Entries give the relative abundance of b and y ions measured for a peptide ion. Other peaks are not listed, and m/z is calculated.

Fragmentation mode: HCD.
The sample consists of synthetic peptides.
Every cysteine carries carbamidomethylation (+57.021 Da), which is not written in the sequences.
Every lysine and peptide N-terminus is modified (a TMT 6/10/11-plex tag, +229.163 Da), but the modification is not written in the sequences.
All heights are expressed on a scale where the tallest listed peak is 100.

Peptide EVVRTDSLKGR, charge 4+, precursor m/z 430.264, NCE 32
395.261  100 y5++
465.266  88 b6++
458.281  64 b2
503.298  61 y7++
515.312  48 b10+++
496.305  38 b9+++
359.213  32 b1
508.782  30 b7++
452.774  29 y6++
453.947  25 y10+++
557.350  23 b3
175.119  21 y1
357.229  18 b4++
351.745  7 y4++
420.924  5 y9+++
232.140  4 y2
295.203  4 y3++
387.902  4 y8+++
407.753  4 b5++
565.324  4 b8++
680.417  2 y10++

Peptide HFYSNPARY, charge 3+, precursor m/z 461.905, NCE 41
367.229  100 b1
514.298  37 b2
506.272  34 y4
707.347  16 y6
409.219  13 y3
182.081  7 y1
620.315  6 y5
184.118  5 b1++
338.182  4 y2
677.361  4 b3
253.640  3 y4++
257.652  2 b2++
870.410  2 y7

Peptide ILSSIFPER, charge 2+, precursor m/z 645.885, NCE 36
175.119  100 y1
948.515  91 y8
743.486  79 b5
343.254  71 b1
890.555  69 b6
630.402  59 b4
835.431  47 y7
456.338  35 b2
1116.650  25 b8
401.214  24 y3
543.370  19 b3
748.399  16 y6
548.283  12 y4
661.367  8 y5
304.162  2 y2
987.608  1 b7

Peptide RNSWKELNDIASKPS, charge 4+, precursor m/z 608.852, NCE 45
534.632  100 b9+++
203.103  38 y2
801.444  33 b9++
420.580  20 b6+++
647.393  17 y4
718.430  17 y5
496.289  10 b8+++
630.367  7 b6++
743.930  7 b8++
560.361  5 y3
565.845  4 b5++
572.326  4 b10+++
686.909  4 b7++
250.661  3 b2++
193.639  2 b1++
377.566  2 b5+++
458.275  2 b7+++
500.314  2 b2
596.005  2 b11+++
773.426  2 b4
831.514  2 y6
857.986  2 b10++
294.177  1 b3++
587.346  1 b3
1060.584  1 y8

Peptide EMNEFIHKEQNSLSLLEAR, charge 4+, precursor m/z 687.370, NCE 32
688.399  100 y6
877.492  18 y13++
246.156  17 y2
733.339  16 b4
808.962  15 y12++
496.608  12 b8+++
582.308  12 b10+++
585.330  12 y13+++
620.322  12 b11+++
649.333  12 b12+++
880.407  12 b5
716.038  8 b14+++
539.622  7 b9+++
993.491  7 b6
834.442  6 b17+++
488.283  5 y4
565.779  5 b7++
672.048  5 y15+++
791.428  5 b16+++
801.483  5 y7
175.119  4 y1
601.367  4 y5
888.515  4 y8
934.034  4 y14++
1002.558  4 y9
604.296  3 b3
744.408  3 b8++
753.733  3 b15+++
375.199  2 y3
623.025  2 y14+++
1130.616  2 y10
1259.659  2 y11
359.213  1 b1
872.958  1 b10++

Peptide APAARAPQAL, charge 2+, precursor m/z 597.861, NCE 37
301.207  100 b1
894.516  53 y9
348.721  33 b5++
428.250  17 y4
496.796  14 b8++
384.240  12 b6++
532.314  9 b9++
469.297  8 b3
540.334  7 b4
203.139  6 y2
132.102  5 y1
499.287  4 y5
432.766  3 b7++
797.463  3 y8
331.198  2 y3
398.260  2 b2
447.761  2 y9++
655.389  2 y6
696.435  2 b5
726.426  2 y7

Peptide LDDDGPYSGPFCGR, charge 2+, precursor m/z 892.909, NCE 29
688.335  100 b4
1097.483  98 y10
573.308  41 b3
1212.510  34 y11
458.281  26 b2
1327.537  22 y12
343.254  12 b1
693.314  10 y6
1092.505  10 b8
1149.526  10 b9
1040.462  9 y9
1442.564  9 y13
1005.473  8 b7
745.357  4 b5
175.119  3 y1
636.292  3 y5
232.140  2 y2

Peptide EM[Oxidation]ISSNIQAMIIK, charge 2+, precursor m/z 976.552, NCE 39
376.276  100 y1
489.360  61 y2
359.213  51 b1
602.444  31 y3
804.521  31 y5
733.484  28 y4
932.580  22 y6
506.248  20 b2
907.439  18 b6
1333.771  11 y10
619.332  9 b3
706.364  8 b4
1159.707  8 y8
1020.523  7 b7
1045.664  7 y7
793.396  5 b5
1219.619  5 b9
1246.739  5 y9
1148.582  4 b8
1350.660  3 b10
1446.855  3 y11

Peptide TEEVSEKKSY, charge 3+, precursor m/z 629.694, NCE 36
589.303  100 b3
649.890  92 y7++
492.318  77 y4++
460.260  64 b2
714.411  64 y8++
778.932  64 y9++
600.355  53 y6++
688.371  53 b4
626.371  49 y3
331.218  47 b1
631.356  34 b7++
904.446  34 b6
556.839  23 y5++
1199.704  21 y6
983.629  11 y4
182.081  9 y1
1112.672  9 y5
1298.772  6 y7